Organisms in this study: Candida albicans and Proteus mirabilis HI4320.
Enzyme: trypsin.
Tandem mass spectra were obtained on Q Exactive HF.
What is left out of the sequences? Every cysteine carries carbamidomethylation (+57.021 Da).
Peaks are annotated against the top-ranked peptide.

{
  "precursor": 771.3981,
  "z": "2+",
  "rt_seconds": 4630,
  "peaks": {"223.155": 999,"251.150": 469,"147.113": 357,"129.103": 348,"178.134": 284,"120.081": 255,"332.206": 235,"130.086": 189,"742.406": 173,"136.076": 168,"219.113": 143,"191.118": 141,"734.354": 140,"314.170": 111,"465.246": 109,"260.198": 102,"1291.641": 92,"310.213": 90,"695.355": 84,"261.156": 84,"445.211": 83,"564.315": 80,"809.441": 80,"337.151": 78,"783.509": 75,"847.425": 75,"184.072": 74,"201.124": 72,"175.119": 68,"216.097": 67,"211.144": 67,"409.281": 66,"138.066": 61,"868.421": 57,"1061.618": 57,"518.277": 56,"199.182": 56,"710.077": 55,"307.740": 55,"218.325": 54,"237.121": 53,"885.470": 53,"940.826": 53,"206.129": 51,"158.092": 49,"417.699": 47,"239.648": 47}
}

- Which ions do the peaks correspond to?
  223.155,a2
251.150,b2
147.113,y1
129.103,y1-H2O
332.206,b3-H2O
130.086,y1-NH3
734.354,y6
314.170,internal-VDV
465.246,b4
260.198,y2
1291.641,y11
695.355,b6
445.211,internal-VDVM
564.315,b5
201.124,internal-IS
518.277,y4

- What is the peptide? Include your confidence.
  HIVDVMISEEEIK
How sure: near certain
Next best: -

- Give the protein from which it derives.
  Hypoxanthine phosphoribosyltransferase (hpt, B4EU98, Proteus mirabilis), residues 3 to 15.

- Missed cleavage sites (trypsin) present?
  No, none.